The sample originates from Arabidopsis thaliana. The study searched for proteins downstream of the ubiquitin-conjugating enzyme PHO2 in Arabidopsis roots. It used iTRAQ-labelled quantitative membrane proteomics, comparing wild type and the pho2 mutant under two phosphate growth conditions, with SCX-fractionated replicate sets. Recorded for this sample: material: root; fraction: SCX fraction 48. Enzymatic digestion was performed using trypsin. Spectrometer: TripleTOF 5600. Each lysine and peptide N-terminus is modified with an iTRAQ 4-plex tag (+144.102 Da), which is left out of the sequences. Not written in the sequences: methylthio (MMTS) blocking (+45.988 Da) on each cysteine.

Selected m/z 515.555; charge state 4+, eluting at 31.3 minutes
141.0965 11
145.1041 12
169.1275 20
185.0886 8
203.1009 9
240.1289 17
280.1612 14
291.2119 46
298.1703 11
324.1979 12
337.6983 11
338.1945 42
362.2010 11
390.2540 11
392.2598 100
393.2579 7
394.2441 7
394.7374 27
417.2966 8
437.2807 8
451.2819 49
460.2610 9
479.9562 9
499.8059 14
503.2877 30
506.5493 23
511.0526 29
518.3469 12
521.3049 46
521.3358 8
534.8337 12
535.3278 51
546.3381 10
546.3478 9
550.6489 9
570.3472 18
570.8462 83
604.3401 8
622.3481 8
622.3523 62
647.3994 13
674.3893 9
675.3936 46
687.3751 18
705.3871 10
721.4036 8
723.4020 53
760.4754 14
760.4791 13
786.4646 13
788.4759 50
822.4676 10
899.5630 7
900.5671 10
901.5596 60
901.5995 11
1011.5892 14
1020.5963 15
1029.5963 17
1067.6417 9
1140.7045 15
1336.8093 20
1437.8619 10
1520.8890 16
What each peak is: 291.21 y1 | 392.26 y2 | 521.30 y3 | 622.35 y4 | 723.40 y5 | 362.20 y5²⁺ | 822.47 y6 | 460.26 y7²⁺ | 546.35 b2 | 675.39 b3 | 338.19 b3²⁺ | 788.48 b4 | 394.74 b4²⁺ | 901.56 b5 | 451.28 b5²⁺ | 499.81 b6²⁺ | 535.33 b7²⁺ | 1140.70 b8 | 570.85 b8²⁺ | 1336.81 b10 | 1437.86 b11 | 503.29 y3-H2O | 604.34 y4-H2O | 705.39 y5-H2O | 1520.89 b12-H2O | 518.35 a2 | 647.40 a3 | 760.48 a4 | 511.05 parent-H2O⁴⁺ | 203.10 int(TT)
Ranked matches:
* KEEILPAAPVTTETK, 0.99
Theoretical neutral mass: 2058.1938 Da; Backbone bonds with an ion: 13 of 14; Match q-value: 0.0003; Residues the ladder does not order: K1-E2